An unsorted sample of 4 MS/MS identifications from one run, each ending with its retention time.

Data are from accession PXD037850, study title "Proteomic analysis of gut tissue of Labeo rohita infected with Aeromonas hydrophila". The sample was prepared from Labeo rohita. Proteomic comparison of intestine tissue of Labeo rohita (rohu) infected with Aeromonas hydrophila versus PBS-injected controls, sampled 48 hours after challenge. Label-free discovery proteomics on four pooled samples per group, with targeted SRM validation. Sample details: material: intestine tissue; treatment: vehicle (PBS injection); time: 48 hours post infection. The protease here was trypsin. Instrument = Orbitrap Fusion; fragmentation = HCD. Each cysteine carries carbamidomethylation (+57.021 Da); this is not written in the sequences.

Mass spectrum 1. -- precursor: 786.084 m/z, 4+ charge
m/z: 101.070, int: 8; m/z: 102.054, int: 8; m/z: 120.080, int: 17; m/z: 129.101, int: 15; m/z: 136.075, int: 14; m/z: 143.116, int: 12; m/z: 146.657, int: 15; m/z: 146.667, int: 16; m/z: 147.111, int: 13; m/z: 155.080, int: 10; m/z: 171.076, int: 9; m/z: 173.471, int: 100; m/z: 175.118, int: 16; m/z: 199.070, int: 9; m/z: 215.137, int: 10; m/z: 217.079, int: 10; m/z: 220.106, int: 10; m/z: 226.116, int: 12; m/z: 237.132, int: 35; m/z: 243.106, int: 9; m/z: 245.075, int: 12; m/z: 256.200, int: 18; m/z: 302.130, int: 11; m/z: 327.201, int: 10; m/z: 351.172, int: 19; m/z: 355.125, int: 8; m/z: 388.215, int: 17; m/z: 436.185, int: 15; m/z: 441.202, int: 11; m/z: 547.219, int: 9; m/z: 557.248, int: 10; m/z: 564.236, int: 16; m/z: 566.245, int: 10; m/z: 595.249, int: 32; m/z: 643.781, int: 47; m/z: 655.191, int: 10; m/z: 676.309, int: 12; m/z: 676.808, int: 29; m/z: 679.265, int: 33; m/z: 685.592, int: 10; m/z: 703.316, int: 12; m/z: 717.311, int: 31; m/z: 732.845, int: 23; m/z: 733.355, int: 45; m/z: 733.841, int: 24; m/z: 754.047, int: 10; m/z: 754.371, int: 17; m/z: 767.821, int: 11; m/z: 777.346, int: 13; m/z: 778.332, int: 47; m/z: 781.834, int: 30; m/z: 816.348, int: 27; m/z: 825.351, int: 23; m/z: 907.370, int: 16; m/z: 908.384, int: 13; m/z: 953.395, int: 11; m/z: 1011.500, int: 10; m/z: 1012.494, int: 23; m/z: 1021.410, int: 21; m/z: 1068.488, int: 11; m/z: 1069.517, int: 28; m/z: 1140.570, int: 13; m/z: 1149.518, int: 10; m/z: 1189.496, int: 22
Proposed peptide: VHNPTHVCEDPFESVDEQNEVDQCEK
Conf.: 0.99
Also possible: none in contention
Annotation: [(101.070, "Q immonium"), (102.054, "E immonium"), (120.080, "F immonium"), (129.101, "y1-18"), (147.111, "y1"), (237.132, "b2"), (302.130, "int SVD"), (351.172, "b3"), (436.185, "y3"), (547.219, "y4-17"), (564.236, "y4"), (566.245, "y9-18^2"), (595.249, "b10^2"), (643.781, "b11^2"), (679.265, "y5"), (717.311, "b12^2"), (778.332, "y6"), (781.834, "b13^2"), (816.348, "b14-18^2"), (825.351, "b14^2"), (907.370, "y7"), (1021.410, "y8"), (1189.496, "b10")]
RT (min): 53.3

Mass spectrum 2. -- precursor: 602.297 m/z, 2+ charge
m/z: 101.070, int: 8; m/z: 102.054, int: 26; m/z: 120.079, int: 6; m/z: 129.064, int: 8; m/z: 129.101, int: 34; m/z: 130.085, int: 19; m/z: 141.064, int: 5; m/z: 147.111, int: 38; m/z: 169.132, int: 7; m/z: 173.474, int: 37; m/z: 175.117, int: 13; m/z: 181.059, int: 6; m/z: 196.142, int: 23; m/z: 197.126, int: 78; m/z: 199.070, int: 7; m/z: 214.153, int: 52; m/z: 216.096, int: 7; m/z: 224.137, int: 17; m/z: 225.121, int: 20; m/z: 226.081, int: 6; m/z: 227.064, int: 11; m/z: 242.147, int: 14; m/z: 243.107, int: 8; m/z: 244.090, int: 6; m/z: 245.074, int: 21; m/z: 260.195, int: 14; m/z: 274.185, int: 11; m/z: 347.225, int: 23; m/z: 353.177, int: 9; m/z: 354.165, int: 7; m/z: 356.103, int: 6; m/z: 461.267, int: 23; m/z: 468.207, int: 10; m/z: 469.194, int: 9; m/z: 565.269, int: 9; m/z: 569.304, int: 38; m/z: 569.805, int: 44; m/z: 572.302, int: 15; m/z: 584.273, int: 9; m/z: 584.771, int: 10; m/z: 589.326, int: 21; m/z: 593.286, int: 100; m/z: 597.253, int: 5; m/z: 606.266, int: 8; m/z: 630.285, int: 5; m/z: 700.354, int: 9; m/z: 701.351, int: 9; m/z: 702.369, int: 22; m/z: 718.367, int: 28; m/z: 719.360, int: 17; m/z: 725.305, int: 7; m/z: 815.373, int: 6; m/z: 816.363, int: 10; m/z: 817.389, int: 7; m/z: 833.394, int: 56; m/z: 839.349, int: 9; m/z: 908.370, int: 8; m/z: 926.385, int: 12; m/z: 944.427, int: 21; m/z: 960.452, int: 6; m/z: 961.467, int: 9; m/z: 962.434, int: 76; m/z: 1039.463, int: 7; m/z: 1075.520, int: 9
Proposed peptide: QLEDEQNSLK
Conf.: 0.99
Also possible: none in contention
Annotation: [(101.070, "a1"), (102.054, "E immonium"), (129.101, "y1-18"), (130.085, "y1-17"), (147.111, "y1"), (214.153, "a2"), (224.137, "b2-18"), (225.121, "b2-17"), (227.064, "int ED-18"), (242.147, "b2"), (243.107, "int QN"), (245.074, "int ED"), (260.195, "y2"), (347.225, "y3"), (353.177, "b3-18"), (354.165, "b3-17"), (461.267, "y4"), (468.207, "b4-18"), (469.194, "b4-17"), (572.302, "y5-17"), (589.326, "y5"), (593.286, "prec-18^2"), (597.253, "b5-18"), (700.354, "y6-18"), (718.367, "y6"), (725.305, "b6-18"), (815.373, "y7-18"), (816.363, "y7-17"), (833.394, "y7"), (839.349, "b7-18"), (926.385, "b8-18"), (944.427, "y8-18"), (962.434, "y8"), (1039.463, "b9-18"), (1075.520, "y9")]
RT (min): 32.5

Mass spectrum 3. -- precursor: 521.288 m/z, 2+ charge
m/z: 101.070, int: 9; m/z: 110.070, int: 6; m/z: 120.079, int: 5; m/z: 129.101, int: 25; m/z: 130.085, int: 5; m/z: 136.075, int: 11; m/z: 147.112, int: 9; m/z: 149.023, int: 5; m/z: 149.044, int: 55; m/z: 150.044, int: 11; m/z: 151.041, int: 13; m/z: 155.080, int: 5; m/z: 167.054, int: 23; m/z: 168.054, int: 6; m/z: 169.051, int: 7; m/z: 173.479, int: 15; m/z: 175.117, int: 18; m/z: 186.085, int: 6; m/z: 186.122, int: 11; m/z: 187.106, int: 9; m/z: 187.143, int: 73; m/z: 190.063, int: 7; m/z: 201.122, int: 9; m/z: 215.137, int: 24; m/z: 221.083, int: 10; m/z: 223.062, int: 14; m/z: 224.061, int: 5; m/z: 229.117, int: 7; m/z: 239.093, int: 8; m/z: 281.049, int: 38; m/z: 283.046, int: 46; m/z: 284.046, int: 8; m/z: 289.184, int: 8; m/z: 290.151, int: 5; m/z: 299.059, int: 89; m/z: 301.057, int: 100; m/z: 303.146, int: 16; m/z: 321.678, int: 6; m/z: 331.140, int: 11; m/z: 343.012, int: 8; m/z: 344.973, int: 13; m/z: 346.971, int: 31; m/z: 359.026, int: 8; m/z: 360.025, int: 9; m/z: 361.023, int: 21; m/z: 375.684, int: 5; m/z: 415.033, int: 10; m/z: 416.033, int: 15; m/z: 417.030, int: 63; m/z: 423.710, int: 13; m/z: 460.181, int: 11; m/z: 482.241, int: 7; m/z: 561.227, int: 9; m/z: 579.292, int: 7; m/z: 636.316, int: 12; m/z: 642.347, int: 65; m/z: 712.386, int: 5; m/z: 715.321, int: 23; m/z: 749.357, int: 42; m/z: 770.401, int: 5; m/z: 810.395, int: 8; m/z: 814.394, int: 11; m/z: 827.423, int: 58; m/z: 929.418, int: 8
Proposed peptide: TLGQPIQER
Conf.: 0.99
Also possible: none in contention
Annotation: [(101.070, "Q immonium"), (175.117, "y1"), (187.143, "a2"), (215.137, "b2"), (321.678, "y5^2"), (642.347, "y5"), (770.401, "y6"), (810.395, "y7-17"), (827.423, "y7")]
RT (min): 34.8

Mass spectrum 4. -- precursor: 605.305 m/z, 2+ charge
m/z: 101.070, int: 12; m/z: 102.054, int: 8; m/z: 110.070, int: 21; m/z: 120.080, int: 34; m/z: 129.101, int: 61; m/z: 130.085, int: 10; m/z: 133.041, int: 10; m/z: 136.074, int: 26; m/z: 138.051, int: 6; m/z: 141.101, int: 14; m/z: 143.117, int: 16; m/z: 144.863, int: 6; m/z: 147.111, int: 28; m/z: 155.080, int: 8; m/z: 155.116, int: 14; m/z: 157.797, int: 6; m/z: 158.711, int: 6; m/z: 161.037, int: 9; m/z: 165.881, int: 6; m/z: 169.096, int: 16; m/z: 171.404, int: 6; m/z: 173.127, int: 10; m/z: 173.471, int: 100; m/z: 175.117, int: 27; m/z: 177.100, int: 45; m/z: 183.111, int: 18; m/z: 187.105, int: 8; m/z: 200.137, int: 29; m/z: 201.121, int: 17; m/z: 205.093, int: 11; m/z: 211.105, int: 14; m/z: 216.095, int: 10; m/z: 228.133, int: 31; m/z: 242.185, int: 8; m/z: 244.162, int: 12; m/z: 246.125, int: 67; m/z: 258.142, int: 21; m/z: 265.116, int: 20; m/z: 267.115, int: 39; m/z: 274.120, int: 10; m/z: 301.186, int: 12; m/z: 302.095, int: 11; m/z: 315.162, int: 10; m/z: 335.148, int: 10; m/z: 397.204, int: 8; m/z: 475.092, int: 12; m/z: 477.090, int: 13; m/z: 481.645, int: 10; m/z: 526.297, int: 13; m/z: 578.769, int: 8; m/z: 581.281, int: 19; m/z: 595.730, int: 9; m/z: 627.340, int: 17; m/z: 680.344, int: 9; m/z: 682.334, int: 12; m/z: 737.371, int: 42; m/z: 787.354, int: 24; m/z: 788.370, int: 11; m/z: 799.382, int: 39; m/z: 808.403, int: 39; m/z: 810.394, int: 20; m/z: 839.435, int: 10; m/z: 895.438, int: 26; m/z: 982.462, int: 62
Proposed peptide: LNSSAGVCVFR
Conf.: 0.99
Also possible: none in contention
Annotation: [(120.080, "F immonium"), (133.041, "C(cam) immonium"), (175.117, "y1"), (200.137, "a2"), (211.105, "b2-17"), (216.095, "int SAG"), (228.133, "b2"), (315.162, "b3"), (581.281, "y4"), (680.344, "y5"), (737.371, "y6"), (808.403, "y7"), (895.438, "y8"), (982.462, "y9")]
RT (min): 51.2